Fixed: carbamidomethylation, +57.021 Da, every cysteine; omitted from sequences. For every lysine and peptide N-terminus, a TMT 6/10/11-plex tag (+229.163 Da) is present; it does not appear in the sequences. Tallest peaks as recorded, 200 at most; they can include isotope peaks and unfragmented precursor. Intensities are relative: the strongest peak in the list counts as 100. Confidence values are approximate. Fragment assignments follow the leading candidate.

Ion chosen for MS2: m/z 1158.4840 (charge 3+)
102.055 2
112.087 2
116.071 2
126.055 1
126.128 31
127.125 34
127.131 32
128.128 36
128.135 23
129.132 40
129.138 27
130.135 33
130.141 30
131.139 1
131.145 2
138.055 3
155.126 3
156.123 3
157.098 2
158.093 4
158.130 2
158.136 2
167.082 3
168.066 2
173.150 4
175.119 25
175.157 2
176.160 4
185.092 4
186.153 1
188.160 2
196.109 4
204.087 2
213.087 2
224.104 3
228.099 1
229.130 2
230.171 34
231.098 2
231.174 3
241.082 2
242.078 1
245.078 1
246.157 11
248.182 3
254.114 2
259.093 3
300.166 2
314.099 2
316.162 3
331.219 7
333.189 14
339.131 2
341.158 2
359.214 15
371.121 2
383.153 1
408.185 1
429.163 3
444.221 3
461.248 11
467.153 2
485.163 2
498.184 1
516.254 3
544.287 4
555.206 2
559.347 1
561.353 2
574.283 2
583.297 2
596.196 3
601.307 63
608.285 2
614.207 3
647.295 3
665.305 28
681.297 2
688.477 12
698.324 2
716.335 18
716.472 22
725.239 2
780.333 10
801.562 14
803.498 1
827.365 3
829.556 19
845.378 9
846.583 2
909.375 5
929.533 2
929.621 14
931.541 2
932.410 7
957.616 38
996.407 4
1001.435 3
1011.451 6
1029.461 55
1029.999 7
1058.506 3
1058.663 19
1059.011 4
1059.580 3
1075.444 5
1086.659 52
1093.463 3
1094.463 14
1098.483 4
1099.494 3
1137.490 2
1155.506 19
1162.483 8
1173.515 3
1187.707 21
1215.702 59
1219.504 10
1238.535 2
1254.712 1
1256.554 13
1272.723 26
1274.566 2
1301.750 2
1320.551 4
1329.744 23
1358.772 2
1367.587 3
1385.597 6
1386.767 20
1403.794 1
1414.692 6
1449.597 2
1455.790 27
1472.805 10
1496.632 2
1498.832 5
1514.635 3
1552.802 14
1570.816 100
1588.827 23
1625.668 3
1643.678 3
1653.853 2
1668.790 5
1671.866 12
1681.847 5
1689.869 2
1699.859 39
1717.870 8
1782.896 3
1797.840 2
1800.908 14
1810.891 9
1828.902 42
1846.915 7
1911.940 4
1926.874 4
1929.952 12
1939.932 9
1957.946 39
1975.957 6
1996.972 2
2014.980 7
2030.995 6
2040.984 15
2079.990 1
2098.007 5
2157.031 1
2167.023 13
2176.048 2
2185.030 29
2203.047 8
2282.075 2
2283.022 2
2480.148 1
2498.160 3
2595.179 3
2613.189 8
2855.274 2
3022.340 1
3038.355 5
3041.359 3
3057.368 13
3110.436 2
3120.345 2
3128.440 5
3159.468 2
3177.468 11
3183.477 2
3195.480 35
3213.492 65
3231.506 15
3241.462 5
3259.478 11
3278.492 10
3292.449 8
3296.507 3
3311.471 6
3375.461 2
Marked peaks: [(175.119, "y1"), (246.157, "y2"), (333.189, "y3"), (461.248, "y4"), (608.285, "y5"), (665.305, "y6"), (780.333, "y7"), (909.375, "y8"), (996.407, "y9"), (1093.463, "y10"), (359.214, "b1"), (716.472, "b2"), (829.556, "b3"), (957.616, "b4"), (1086.659, "b5"), (1215.702, "b6"), (1272.723, "b7"), (1329.744, "b8"), (1386.767, "b9"), (1588.827, "b11"), (1717.870, "b12"), (1846.915, "b13"), (1975.957, "b14"), (158.093, "y1-NH3"), (229.130, "y2-NH3"), (316.162, "y3-NH3"), (444.221, "y4-NH3"), (544.287, "y5-CH4SO"), (601.307, "y6-CH4SO"), (647.295, "y6-H2O"), (716.335, "y7-CH4SO"), (845.378, "y8-CH4SO"), (932.410, "y9-CH4SO"), (1029.461, "y10-CH4SO"), (1075.444, "y10-H2O"), (1162.483, "y11-H3PO4"), (1219.504, "y12-H3PO4"), (1254.712, "b7-H2O"), (1455.790, "b10-H2O"), (1570.816, "b11-H2O"), (1699.859, "b12-H2O"), (1828.902, "b13-H2O"), (1957.946, "b14-H2O"), (1029.999, "b15-H3PO4++"), (1058.506, "b16-H3PO4++"), (2283.022, "b17-H3PO4"), (331.219, "a1"), (688.477, "a2"), (801.562, "a3"), (929.621, "a4"), (1058.663, "a5"), (1187.707, "a6"), (1301.750, "a8"), (1358.772, "a9"), (1689.869, "a12"), (157.098, "int(PS-CO)"), (167.082, "int(PS-H2O)"), (185.092, "int(PS)"), (231.098, "int(EE-CO)"), (241.082, "int(EE-H2O)"), (245.078, "int(DE)"), (259.093, "int(EE)"), (429.163, "int(PSED)"), (102.055, "immonium E"), (112.087, "immonium R-NH3"), (230.171, "cleaved tag"), (126.128, "tag reporter"), (127.125, "tag reporter"), (127.131, "tag reporter"), (128.128, "tag reporter"), (128.135, "tag reporter"), (129.132, "tag reporter"), (129.138, "tag reporter"), (130.135, "tag reporter"), (130.141, "tag reporter"), (131.139, "tag reporter"), (131.145, "tag reporter"), (231.174, "cleaved tag isotope"), (1059.011, "b16-H3PO4++ isotope")]
Interpretation: EKLQEEGGGSDEEET(+79.97)GS(+79.97)PSEDGM(+15.99)QSAR - very likely, 95%
Modifications: phosphorylation on T15, phosphorylation on S17 and oxidation on M23; Calculated mass: 3472.4268 Da; Precursor error: +1.0 ppm; Intensity explained: 68%; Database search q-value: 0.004; Protein: Periodic tryptophan protein 1 homolog (PWP1, Q13610); Location: 41-67; Order not fixed by the main ion series: S10-D11, T15-S17

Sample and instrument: The sample was taken from Homo sapiens. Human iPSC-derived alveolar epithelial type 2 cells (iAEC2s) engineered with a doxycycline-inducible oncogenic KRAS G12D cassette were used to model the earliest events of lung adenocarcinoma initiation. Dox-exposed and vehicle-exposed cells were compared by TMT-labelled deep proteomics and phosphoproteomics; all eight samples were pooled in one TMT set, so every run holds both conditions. Tryptic digestion, TMT 10-plex labelling of eight samples, pooling, basic reversed-phase HPLC into 12 fractions; each fraction analysed directly for proteome and after phosphopeptide enrichment; HCD on Q Exactive HF-X; MaxQuant/Andromeda peak lists. Enzymatic digestion was performed using trypsin. Spectra from Q Exactive HF-X. The software merged each recognised isotope cluster into one peak at charge 1.